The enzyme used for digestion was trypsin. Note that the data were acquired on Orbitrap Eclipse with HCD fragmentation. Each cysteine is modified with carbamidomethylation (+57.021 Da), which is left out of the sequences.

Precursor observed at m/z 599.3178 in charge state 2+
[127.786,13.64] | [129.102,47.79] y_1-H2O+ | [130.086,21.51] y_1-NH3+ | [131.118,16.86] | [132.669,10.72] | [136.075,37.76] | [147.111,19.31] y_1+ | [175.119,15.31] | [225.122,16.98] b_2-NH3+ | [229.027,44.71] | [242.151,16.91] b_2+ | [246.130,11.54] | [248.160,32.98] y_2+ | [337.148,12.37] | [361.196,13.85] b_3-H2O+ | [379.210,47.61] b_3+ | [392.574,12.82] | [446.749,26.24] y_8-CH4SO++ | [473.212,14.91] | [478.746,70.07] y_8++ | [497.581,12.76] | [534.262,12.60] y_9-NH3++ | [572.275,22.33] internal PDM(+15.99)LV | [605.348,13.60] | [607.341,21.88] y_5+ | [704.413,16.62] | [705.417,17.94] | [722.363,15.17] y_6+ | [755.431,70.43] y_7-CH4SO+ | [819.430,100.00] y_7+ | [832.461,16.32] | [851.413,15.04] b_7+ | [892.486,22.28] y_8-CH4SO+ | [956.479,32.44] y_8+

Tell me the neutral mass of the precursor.
Using (m/z − 1.00728) × 2, the mass is 1196.621 Da.

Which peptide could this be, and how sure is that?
{"LQHPDM(+15.99)LVTK": "99%"}

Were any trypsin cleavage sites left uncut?
No missed sites.